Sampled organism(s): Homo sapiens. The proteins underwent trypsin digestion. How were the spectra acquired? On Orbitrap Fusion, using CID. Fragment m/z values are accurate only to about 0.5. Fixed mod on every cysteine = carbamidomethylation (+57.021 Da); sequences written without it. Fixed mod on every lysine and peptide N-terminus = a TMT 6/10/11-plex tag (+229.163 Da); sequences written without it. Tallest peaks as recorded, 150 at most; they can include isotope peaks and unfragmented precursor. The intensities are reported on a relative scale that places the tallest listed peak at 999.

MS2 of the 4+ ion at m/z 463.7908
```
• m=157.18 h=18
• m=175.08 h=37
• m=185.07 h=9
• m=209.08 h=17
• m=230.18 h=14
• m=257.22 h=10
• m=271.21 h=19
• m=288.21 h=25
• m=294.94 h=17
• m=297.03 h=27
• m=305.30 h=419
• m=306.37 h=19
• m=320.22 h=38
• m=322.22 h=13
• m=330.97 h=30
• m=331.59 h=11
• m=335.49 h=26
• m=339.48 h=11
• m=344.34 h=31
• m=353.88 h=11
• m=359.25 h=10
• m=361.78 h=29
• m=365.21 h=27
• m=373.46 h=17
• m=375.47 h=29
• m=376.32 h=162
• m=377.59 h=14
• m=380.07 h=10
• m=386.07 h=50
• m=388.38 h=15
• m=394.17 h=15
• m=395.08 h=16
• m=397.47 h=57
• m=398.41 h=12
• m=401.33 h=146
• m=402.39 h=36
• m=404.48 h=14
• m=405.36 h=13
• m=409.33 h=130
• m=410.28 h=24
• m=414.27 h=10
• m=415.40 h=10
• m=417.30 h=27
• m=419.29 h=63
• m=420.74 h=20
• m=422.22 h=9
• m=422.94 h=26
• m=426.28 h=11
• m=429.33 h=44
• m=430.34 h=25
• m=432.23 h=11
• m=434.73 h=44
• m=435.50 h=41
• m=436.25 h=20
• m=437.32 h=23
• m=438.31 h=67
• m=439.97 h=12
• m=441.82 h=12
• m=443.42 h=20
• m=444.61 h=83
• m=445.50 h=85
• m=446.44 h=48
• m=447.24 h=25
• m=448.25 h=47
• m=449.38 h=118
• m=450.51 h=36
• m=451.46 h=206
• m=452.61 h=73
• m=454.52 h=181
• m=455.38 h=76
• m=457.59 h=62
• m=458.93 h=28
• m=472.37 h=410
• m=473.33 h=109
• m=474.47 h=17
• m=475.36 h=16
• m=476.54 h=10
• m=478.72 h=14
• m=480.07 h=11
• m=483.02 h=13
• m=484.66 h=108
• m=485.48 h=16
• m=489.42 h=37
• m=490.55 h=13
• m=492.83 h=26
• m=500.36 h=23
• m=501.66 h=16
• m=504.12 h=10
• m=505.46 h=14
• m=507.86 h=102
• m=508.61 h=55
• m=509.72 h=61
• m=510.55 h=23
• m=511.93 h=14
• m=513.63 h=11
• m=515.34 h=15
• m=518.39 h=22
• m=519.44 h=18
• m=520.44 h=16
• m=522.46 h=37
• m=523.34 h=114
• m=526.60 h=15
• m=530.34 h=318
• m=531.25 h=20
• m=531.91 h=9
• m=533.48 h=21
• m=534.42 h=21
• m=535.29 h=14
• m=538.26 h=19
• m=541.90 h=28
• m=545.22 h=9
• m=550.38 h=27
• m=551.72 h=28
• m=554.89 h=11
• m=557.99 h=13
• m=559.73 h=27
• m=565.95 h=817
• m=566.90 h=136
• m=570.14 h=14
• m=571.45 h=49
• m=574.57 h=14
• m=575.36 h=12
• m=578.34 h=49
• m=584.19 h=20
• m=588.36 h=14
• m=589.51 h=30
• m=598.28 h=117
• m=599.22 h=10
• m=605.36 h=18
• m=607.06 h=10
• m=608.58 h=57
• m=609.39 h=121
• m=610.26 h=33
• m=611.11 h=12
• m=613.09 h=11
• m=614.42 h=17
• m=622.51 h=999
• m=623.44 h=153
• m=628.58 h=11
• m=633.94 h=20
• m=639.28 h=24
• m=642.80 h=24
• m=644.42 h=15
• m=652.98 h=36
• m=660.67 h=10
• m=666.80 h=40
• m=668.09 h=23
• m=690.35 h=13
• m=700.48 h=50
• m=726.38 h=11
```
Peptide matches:
#1 TKEIEAIHAILR, confident
Mods: only the fixed ones | Molecular formula: C78[13C]8H148N20[15N]2O22 | Monoisotopic mass: 1851.1348 Da | Matched intensity: 46% | Bond coverage: 8 of 11 | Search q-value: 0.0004 | From protein: Thyroid receptor-interacting protein 11 (TRIP11, Q15643) | Protein positions: 54-65 | Precursor neutral mass: 1851.134 Da | Order taken from the database: T1-E3, I4-E5
Ion assignments: 175.08 = y1 | 288.21 = y2 | 305.30 = y5^2 | 401.33 = y3 | 402.39 = y3 iso1 | 409.33 = b3^2 | 472.37 = y4 | 473.33 = y4 iso1 | 484.66 = b9^3 | 530.34 = b5^2 | 565.95 = b6^2 | 609.39 = y5 | 610.26 = y5 iso1 | 622.51 = b7^2